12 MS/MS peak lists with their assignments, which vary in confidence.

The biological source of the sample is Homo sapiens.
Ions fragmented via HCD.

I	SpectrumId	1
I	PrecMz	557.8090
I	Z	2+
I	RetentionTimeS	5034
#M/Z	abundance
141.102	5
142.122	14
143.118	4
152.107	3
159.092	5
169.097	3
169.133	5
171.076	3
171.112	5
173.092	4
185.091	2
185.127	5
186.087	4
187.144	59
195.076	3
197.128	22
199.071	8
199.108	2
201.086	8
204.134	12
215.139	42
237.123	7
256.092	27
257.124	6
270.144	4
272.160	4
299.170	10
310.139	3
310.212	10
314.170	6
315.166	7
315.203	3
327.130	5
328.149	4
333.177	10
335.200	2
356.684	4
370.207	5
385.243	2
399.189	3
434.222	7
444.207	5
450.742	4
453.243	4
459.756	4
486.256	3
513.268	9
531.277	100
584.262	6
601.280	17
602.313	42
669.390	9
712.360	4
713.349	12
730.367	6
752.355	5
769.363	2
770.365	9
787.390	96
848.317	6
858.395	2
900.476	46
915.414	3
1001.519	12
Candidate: ITIGQAPTEKG
ID confidence: near certain
Interpreted peaks: 204.134 = y2; 333.177 = y3; 434.222 = y4; 531.277 = y5; 602.313 = y6; 730.367 = y7; 787.390 = y8; 900.476 = y9; 450.742 = y9²⁺; 1001.519 = y10; 215.139 = b2; 385.243 = b4; 315.166 = y3-H2O; 513.268 = y5-H2O; 712.360 = y7-H2O; 713.349 = y7-NH3; 356.684 = y7-H2O²⁺; 770.365 = y8-NH3; 197.128 = b2-H2O; 310.212 = b3-H2O; 187.144 = a2; 141.102 = internal AP-CO; 143.118 = internal IG-CO; 169.097 = internal AP; 171.112 = internal IG; 186.087 = internal GQ; 199.108 = internal PT; 257.124 = internal GQA; 270.144 = internal APT; 272.160 = internal TIG; 299.170 = internal IGQ; 310.139 = internal PTE-H2O; 328.149 = internal PTE; 370.207 = internal IGQA; 399.189 = internal APTE

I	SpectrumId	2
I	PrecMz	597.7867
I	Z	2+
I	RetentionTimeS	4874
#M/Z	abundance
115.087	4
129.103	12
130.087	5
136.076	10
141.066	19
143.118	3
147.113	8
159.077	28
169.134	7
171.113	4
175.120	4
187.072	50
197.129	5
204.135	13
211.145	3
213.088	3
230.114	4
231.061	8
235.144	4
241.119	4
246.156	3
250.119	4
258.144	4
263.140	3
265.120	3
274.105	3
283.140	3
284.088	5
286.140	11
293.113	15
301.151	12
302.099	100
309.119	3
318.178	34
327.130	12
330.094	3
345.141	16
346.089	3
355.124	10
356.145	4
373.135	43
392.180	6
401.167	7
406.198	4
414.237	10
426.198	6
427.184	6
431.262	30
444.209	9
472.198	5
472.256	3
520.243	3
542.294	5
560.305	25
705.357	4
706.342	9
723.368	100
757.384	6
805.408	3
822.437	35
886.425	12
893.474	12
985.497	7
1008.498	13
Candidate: ADDAVYELNGK
ID confidence: near certain
Interpreted peaks: 147.113 = y1; 204.135 = y2; 318.178 = y3; 431.262 = y4; 560.305 = y5; 723.368 = y6; 822.437 = y7; 893.474 = y8; 1008.498 = y9; 187.072 = b2; 302.099 = b3; 373.135 = b4; 129.103 = y1-H2O; 130.087 = y1-NH3; 301.151 = y3-NH3; 414.237 = y4-NH3; 542.294 = y5-H2O; 705.357 = y6-H2O; 706.342 = y6-NH3; 805.408 = y7-NH3; 284.088 = b3-H2O; 355.124 = b4-H2O; 159.077 = a2; 274.105 = a3; 345.141 = a4; 143.118 = internal AV-CO; 171.113 = internal AV; 231.061 = internal DD; 235.144 = internal VY-CO; 263.140 = internal VY; 265.120 = internal YE-CO; 286.140 = internal DAV; 293.113 = internal YE; 392.180 = internal VYE; 401.167 = internal DDAV; 406.198 = internal YEL; 520.243 = internal YELN; 136.076 = imm. Y

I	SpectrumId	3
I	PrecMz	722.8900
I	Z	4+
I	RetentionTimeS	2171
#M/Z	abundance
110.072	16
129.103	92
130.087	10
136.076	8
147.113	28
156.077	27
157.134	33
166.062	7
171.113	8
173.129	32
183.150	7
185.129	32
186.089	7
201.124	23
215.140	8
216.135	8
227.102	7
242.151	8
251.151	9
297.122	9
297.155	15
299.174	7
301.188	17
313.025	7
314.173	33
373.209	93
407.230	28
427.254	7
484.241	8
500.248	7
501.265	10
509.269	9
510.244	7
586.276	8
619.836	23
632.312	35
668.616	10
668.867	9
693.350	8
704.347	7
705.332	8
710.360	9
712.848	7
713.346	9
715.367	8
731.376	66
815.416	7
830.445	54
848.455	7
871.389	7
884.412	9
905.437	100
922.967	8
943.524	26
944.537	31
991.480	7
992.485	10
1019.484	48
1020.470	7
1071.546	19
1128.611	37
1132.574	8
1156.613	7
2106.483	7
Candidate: [+43.0058]-HTFSTEIAKFLKVSQGQLVVMQPEK
ID confidence: very likely
Interpreted peaks: 147.113 = y1; 373.209 = y3; 501.265 = y4; 632.312 = y5; 731.376 = y6; 830.445 = y7; 943.524 = y8; 1128.611 = y10; 129.103 = y1-H2O; 130.087 = y1-NH3; 484.241 = y4-NH3; 619.836 = y11-H2O²⁺; 715.367 = b12-NH3²⁺; 299.174 = internal GQL; 314.173 = internal EIA; 110.072 = imm. H

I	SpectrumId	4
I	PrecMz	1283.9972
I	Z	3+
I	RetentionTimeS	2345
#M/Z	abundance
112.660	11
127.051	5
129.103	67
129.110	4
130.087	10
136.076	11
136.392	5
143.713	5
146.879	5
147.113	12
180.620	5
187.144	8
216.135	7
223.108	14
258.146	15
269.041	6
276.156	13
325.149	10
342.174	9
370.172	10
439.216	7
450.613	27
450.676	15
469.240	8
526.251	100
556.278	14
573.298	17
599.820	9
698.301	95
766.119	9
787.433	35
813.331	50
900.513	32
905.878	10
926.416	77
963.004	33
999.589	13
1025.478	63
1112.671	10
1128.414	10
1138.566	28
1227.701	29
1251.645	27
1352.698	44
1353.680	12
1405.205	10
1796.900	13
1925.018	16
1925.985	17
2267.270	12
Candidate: VFVDKEEHMQVVDLVRKSGNSVTLLVLDGDSYEK picked at isotope +1
ID confidence: very likely
Interpreted peaks: 147.113 = y1; 276.156 = y2; 439.216 = y3; 526.251 = y4; 698.301 = y6; 813.331 = y7; 926.416 = y8; 1025.478 = y9; 1138.566 = y10; 1251.645 = y11; 1352.698 = y12; 1796.900 = y17; 1925.018 = b16; 963.004 = b16²⁺; 129.103 = y1-H2O; 130.087 = y1-NH3; 258.146 = y2-H2O; 216.135 = internal KS; 136.076 = imm. Y

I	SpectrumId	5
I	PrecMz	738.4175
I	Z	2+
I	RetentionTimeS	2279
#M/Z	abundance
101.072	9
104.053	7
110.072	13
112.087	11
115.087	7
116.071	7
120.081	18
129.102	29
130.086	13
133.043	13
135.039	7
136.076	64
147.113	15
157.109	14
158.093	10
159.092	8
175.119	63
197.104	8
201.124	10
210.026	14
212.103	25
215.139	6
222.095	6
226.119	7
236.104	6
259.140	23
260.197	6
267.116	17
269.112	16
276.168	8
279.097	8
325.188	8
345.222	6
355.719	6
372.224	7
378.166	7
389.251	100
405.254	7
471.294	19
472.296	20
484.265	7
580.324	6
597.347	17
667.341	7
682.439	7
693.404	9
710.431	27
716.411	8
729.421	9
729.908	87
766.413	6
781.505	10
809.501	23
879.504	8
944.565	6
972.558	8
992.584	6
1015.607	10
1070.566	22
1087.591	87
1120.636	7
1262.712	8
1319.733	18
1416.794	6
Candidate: RGAAGALLVYDITR
ID confidence: near certain
Interpreted peaks: 175.119 = y1; 276.168 = y2; 389.251 = y3; 667.341 = y5; 766.413 = y6; 992.584 = y8; 1120.636 = y10; 1262.712 = y12; 1319.733 = y13; 484.265 = b6; 597.347 = b7; 710.431 = b8; 355.719 = b8²⁺; 809.501 = b9; 405.254 = b9²⁺; 972.558 = b10; 1087.591 = b11; 157.109 = y1-H2O; 158.093 = y1-NH3; 259.140 = y2-NH3; 372.224 = y3-NH3; 197.104 = b2-NH3; 580.324 = b7-NH3; 693.404 = b8-NH3; 1070.566 = b11-NH3; 682.439 = a8; 781.505 = a9; 944.565 = a10; 729.421 = prec-H2O²⁺; 729.908 = prec-NH3²⁺; 215.139 = internal IT; 279.097 = internal YD; 378.166 = internal VYD; 112.087 = imm. R-NH3; 136.076 = imm. Y

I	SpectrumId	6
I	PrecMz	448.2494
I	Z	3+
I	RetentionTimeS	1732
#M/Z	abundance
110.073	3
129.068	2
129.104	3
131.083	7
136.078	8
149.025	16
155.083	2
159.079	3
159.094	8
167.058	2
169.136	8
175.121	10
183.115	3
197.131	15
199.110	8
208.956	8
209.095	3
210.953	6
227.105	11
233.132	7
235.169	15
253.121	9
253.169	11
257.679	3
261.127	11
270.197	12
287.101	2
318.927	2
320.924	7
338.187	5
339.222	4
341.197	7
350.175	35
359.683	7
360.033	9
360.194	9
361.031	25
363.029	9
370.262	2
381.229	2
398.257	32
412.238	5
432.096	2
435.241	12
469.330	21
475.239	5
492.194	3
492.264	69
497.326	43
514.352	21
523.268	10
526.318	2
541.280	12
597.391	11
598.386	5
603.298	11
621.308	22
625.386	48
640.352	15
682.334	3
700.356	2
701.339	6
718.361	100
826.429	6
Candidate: IRQVQPEGPYR
ID confidence: near certain
Interpreted peaks: 175.121 = y1; 338.187 = y2; 435.241 = y3; 492.264 = y4; 621.308 = y5; 718.361 = y6; 359.683 = y6²⁺; 270.197 = b2; 398.257 = b3; 497.326 = b4; 625.386 = b5; 475.239 = y4-NH3; 603.298 = y5-H2O; 700.356 = y6-H2O; 701.339 = y6-NH3; 253.169 = b2-NH3; 381.229 = b3-NH3; 370.262 = a3; 469.330 = a4; 597.391 = a5; 155.083 = internal GP; 199.110 = internal PE-CO; 209.095 = internal PE-H2O; 227.105 = internal PE; 233.132 = internal PY-CO; 261.127 = internal PY; 136.078 = imm. Y

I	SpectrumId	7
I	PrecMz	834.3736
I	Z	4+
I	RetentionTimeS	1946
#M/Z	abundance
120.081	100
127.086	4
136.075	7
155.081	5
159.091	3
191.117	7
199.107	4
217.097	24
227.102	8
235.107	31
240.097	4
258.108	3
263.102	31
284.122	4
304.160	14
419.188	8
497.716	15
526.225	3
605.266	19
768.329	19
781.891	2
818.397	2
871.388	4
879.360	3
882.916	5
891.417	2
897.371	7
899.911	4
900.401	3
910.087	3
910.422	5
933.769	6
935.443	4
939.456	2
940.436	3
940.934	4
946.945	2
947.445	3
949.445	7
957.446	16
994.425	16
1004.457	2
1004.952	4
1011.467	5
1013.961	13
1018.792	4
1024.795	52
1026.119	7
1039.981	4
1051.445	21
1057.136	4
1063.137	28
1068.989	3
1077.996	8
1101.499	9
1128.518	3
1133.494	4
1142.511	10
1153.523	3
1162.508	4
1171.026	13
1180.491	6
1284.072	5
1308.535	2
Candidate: FDSDAASPRGEPREPWVEQEGPEYWDRE
ID confidence: near certain
Interpreted peaks: 304.160 = y2; 419.188 = y3; 605.266 = y4; 768.329 = y5; 897.371 = y6; 994.425 = y7; 497.716 = y7²⁺; 1051.445 = y8; 526.225 = y8²⁺; 1180.491 = y9; 1308.535 = y10; 1101.499 = y17²⁺; 910.087 = y22³⁺; 933.769 = y23³⁺; 957.446 = y24³⁺; 1024.795 = y26³⁺; 263.102 = b2; 1133.494 = b11; 899.911 = b16²⁺; 949.445 = b17²⁺; 1013.961 = b18²⁺; 1077.996 = b19²⁺; 1142.511 = b20²⁺; 1171.026 = b21²⁺; 1284.072 = b23²⁺; 1063.137 = b27³⁺; 879.360 = y6-H2O; 940.436 = b17-H2O²⁺; 940.934 = b17-NH3²⁺; 1004.952 = b18-H2O²⁺; 1068.989 = b19-H2O²⁺; 1162.508 = b21-NH3²⁺; 235.107 = a2; 127.086 = internal GP-CO; 155.081 = internal GP; 199.107 = internal EP-CO; 227.102 = internal EP; 240.097 = internal EQ-H2O; 258.108 = internal EQ; 284.122 = internal GEP; 120.081 = imm. F; 136.075 = imm. Y; 159.091 = imm. W; 910.422 = y22³⁺ M+1

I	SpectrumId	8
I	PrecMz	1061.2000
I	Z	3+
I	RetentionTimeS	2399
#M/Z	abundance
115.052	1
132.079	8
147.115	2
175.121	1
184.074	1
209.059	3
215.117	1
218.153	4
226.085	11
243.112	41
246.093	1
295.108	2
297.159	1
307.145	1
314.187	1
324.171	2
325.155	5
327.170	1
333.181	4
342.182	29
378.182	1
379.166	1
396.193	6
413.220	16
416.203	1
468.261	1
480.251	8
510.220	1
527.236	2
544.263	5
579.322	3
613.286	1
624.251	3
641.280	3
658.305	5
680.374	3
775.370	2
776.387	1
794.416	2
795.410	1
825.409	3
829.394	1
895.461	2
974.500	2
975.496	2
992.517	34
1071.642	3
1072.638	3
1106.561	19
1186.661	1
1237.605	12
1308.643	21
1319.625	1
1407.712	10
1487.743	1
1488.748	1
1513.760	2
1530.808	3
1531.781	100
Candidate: [+43.0058]-AFTDTERLIGDAAKNQVAMNPTNTVFDAK
ID confidence: near certain
Interpreted peaks: 147.115 = y1; 218.153 = y2; 333.181 = y3; 480.251 = y4; 579.322 = y5; 680.374 = y6; 794.416 = y7; 895.461 = y8; 992.517 = y9; 1106.561 = y10; 1237.605 = y11; 1308.643 = y12; 1407.712 = y13; 825.409 = y15²⁺; 115.052 = b1; 974.500 = y9-H2O; 975.496 = y9-NH3; 314.187 = internal AKN; 342.182 = internal NQV; 413.220 = internal NQVA; 416.203 = internal VAMN

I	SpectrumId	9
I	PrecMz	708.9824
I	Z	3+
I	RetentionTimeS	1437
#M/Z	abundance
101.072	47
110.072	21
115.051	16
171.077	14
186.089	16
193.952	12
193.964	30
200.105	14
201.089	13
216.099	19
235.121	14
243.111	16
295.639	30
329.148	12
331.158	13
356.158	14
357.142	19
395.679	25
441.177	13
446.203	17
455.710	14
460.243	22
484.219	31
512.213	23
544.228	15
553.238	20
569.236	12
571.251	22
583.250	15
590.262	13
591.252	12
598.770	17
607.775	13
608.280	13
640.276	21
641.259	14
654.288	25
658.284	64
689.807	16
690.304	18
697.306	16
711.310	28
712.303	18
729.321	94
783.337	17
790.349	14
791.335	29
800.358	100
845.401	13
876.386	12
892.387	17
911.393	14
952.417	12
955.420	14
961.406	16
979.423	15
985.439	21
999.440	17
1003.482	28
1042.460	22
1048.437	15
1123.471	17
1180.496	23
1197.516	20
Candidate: QSGTPHAETSSGGQAASSHEQA
ID confidence: near certain
Interpreted peaks: 484.219 = y4; 571.251 = y5; 658.284 = y6; 729.321 = y7; 800.358 = y8; 985.439 = y10; 1042.460 = y11; 876.386 = y18²⁺; 955.420 = y20²⁺; 216.099 = b2; 608.280 = b6; 1197.516 = b13; 200.105 = y2-H2O; 201.089 = y2-NH3; 329.148 = y3-H2O; 553.238 = y5-H2O; 640.276 = y6-H2O; 641.259 = y6-NH3; 711.310 = y7-H2O; 783.337 = y8-NH3; 911.393 = y9-NH3; 455.710 = y9-H2O²⁺; 356.158 = b4-H2O; 357.142 = b4-NH3; 591.252 = b6-NH3; 295.639 = b6-H2O²⁺; 331.158 = b7-H2O²⁺; 790.349 = b8-H2O; 791.335 = b8-NH3; 395.679 = b8-H2O²⁺; 892.387 = b9-NH3; 446.203 = b9-H2O²⁺; 979.423 = b10-NH3; 1123.471 = b12-NH3; 1180.496 = b13-NH3; 654.288 = b14-H2O²⁺; 689.807 = b15-H2O²⁺; 690.304 = b15-NH3²⁺; 101.072 = a1; 115.051 = internal GG; 186.089 = internal GQ; 235.121 = internal PH; 243.111 = internal GGQ; 441.177 = internal SSHE; 110.072 = imm. H

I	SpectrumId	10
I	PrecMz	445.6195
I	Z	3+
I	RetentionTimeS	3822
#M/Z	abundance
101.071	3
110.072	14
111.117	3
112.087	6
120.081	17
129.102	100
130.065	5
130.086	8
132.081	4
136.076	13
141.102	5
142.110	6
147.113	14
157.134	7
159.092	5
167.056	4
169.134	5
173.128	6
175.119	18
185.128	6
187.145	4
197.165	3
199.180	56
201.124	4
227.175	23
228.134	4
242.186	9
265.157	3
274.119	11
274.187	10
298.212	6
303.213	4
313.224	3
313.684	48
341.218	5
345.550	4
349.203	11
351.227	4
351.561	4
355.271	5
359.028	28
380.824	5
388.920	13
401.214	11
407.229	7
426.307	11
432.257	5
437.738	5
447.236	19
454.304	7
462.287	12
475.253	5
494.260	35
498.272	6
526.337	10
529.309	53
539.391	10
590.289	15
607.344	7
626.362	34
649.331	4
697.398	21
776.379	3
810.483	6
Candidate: [+42.0106]-KIKIIAPPERK
ID confidence: very likely
Interpreted peaks: 147.113 = y1; 303.213 = y2; 432.257 = y3; 529.309 = y4; 265.157 = y4²⁺; 626.362 = y5; 313.684 = y5²⁺; 697.398 = y6; 349.203 = y6²⁺; 810.483 = y7; 462.287 = y8²⁺; 526.337 = y9²⁺; 351.227 = y9³⁺; 388.920 = y10³⁺; 129.102 = y1-H2O; 130.086 = y1-NH3; 298.212 = internal IIA; 355.271 = internal IKI; 426.307 = internal KIIA; 112.087 = imm. R-NH3; 351.561 = y9³⁺ M+1

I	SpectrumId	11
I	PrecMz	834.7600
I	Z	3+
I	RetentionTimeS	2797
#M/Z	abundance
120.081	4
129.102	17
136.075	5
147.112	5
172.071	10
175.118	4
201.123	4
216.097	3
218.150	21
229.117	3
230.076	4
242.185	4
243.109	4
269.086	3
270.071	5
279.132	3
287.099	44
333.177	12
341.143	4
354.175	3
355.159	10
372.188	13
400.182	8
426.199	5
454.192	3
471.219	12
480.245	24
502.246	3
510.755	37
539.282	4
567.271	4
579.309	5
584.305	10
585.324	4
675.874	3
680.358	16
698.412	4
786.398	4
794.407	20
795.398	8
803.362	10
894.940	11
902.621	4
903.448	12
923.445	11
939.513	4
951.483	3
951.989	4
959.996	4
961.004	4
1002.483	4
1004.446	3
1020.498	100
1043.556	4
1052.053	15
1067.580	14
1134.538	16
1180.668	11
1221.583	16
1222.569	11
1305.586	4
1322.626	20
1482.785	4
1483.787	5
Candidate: RLIGDAAKNQVAMNPQN[+0.9840]TVFDAK
ID confidence: toss-up
Close rivals: RLIGDAAKNQVAMNPQ[+0.9840]NTVFDAK (toss-up)
The doubt is over which residue is modified.
Interpreted peaks (first sequence): 147.112 = y1; 218.150 = y2; 333.177 = y3; 480.245 = y4; 579.309 = y5; 680.358 = y6; 795.398 = y7; 923.445 = y8; 1020.498 = y9; 510.755 = y9²⁺; 1134.538 = y10; 903.448 = y16²⁺; 1067.580 = b10; 1482.785 = b14; 129.102 = y1-H2O; 201.123 = y2-NH3; 1002.483 = y9-H2O; 502.246 = y9-NH3²⁺; 894.940 = y16-NH3²⁺; 675.874 = b13-H2O²⁺; 243.109 = internal NQ; 341.143 = internal PQN[+0.9840]; 120.081 = imm. F; 1483.787 = b14 M+1

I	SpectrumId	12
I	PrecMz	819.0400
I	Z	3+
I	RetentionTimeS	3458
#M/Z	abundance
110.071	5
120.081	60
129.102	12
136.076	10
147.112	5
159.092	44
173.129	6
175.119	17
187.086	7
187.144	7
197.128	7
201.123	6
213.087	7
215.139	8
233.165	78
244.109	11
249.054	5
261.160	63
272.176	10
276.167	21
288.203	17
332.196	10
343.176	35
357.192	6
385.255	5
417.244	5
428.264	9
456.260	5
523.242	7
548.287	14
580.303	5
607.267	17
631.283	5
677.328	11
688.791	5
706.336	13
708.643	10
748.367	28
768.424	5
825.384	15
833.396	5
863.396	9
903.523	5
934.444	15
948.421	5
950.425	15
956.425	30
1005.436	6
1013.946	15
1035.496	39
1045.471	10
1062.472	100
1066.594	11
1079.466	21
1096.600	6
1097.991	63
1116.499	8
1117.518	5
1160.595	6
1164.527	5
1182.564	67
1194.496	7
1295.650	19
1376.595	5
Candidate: FLAPDFDRWLDESDAEMELR
ID confidence: very likely
Interpreted peaks: 175.119 = y1; 288.203 = y2; 417.244 = y3; 548.287 = y4; 677.328 = y5; 748.367 = y6; 863.396 = y7; 950.425 = y8; 1079.466 = y9; 1194.496 = y10; 825.384 = y13²⁺; 956.425 = y15²⁺; 1013.946 = y16²⁺; 1062.472 = y17²⁺; 1097.991 = y18²⁺; 261.160 = b2; 332.196 = b3; 1005.436 = y16-NH3²⁺; 233.165 = a2; 213.087 = internal PD; 631.283 = internal PDFDR; 120.081 = imm. F; 159.092 = imm. W